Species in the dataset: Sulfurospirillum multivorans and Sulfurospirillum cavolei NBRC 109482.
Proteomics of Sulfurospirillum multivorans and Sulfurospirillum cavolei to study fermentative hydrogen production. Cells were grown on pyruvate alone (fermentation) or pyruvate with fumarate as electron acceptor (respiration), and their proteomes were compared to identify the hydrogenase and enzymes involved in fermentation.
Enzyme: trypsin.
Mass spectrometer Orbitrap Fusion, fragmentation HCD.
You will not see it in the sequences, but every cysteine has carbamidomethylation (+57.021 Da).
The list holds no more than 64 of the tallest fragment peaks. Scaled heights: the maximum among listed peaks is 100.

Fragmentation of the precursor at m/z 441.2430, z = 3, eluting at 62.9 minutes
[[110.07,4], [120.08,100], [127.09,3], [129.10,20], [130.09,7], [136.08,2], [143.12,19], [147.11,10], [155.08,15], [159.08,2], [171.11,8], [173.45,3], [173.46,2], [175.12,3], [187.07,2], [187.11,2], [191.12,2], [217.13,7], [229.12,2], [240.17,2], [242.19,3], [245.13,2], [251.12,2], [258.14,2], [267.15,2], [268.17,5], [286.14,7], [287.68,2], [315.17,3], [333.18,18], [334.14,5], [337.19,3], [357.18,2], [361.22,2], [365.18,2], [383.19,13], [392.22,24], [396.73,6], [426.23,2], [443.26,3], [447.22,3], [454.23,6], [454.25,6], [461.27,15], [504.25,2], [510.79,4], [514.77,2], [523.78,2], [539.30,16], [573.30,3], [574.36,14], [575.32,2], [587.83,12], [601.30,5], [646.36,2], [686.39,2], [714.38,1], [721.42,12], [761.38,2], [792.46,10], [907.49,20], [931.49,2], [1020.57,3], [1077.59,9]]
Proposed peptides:
* FPGLDAFLKGEK	99%
PTMs: none
Monoisotopic mass: 1320.7078 Da
Mass error: -0.5 ppm
Share of listed intensity explained: 90%
Bonds covered: 10 of 11
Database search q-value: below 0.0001
Protein match: Uncharacterized protein (SMUL_3261, A0AA86E454)
Protein positions: 76-87
Species: Sulfurospirillum multivorans
Neutral mass: 1320.707 Da
Order not fixed by the main ion series: G10-E11
Fragment assignments:
147.11,y1
333.18,y3
461.27,y4
574.36,y5
287.68,y5^2
721.42,y6
361.22,y6^2
792.46,y7
396.73,y7^2
907.49,y8
454.25,y8^2
1020.57,y9
510.79,y9^2
1077.59,y10
539.30,y10^2
587.83,y11^2
392.22,y11^3
245.13,b2
601.30,b6
129.10,y1-18
130.09,y1-17
258.14,y2-18
315.17,y3-18
443.26,y4-18
217.13,a2
573.30,a6
127.09,int(PG-28)
143.12,int(GL-28)
155.08,int(PG)
159.08,int(DA-28)
171.11,int(GL)
187.07,int(DA)
229.12,int(LD)
242.19,int(LK)
268.17,int(PGL)
286.14,int(GLD)
334.14,int(DAF)
357.18,int(GLDA)
383.19,int(PGLD)
447.22,int(LDAF)
454.23,int(PGLDA)
120.08,imm F